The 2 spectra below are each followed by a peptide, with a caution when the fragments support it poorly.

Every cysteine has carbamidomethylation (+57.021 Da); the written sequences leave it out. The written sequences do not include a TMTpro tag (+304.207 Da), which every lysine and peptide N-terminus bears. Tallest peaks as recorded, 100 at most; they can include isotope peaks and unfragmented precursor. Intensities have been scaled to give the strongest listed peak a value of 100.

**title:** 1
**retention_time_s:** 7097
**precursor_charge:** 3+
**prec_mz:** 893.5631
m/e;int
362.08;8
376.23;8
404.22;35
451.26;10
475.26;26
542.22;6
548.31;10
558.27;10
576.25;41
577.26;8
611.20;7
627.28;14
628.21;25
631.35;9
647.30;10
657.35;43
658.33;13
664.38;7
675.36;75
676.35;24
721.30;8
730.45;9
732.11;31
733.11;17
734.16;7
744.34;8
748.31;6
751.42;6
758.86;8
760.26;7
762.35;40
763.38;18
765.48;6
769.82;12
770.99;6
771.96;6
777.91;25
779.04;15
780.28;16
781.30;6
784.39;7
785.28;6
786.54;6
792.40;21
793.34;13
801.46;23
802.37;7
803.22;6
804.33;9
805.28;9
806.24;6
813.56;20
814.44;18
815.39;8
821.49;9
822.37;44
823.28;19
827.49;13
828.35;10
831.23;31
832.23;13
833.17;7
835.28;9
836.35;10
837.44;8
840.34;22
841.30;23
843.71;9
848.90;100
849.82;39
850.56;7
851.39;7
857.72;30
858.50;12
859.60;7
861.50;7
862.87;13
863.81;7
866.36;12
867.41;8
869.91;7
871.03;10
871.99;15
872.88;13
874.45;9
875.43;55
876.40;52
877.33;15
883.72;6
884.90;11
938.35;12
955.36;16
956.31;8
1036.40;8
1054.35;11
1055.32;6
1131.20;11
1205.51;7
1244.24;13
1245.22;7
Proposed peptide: IKAIGEELLPRGLDIK selected as M+1
Confidence: 0.60
Annotated peaks:
y1: 451.26
b7 2+: 675.36
b8 2+: 732.11
y4: 792.40
y4 13C: 793.34
y12 2+: 822.37
b2: 850.56
y15 2+: 1131.20

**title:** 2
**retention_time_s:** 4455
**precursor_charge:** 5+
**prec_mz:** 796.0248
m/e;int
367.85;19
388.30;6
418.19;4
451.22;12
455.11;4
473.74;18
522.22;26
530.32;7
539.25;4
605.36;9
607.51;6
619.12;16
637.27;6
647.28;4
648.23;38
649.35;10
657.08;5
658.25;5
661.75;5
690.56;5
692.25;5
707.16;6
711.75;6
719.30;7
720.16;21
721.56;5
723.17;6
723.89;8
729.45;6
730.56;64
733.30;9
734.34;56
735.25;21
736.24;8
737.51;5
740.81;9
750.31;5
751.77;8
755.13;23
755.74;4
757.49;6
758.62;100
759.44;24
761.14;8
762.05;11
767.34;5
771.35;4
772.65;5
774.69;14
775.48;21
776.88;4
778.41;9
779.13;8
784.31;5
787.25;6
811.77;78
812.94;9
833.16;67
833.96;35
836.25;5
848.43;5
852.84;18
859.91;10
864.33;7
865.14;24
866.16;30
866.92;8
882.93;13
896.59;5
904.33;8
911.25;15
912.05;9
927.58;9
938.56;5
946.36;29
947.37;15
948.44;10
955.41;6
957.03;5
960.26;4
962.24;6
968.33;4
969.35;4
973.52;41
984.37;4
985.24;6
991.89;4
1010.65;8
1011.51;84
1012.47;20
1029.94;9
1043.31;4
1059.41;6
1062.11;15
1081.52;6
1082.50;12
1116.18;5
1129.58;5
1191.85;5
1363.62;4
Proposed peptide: SYGRPPPDVEGMTSLKVDNLTYRTSPDTLR selected as M+2
Confidence: 0.45
Alternative assignments: SYGRPPPDVEGMTSLKVDN[+0.9840]LTYRTSPDTLR selected as M+1 (0.10)
Either deamidation, or the instrument picked a heavier isotope.
Annotated peaks under the best match:
y10 2+: 605.36
b11 2+: 730.56
y17 3+: 762.05
b5-NH3: 848.43
y8-H2O: 927.58
b15 2+: 946.36

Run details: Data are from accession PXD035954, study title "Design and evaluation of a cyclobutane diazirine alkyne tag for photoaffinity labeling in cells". The sample under study is from Homo sapiens. The protease here was trypsin. Fragmentation by CID; spectra measured on Orbitrap Fusion Lumos. Fragment masses are of low resolution, good to about 0.5 m/z.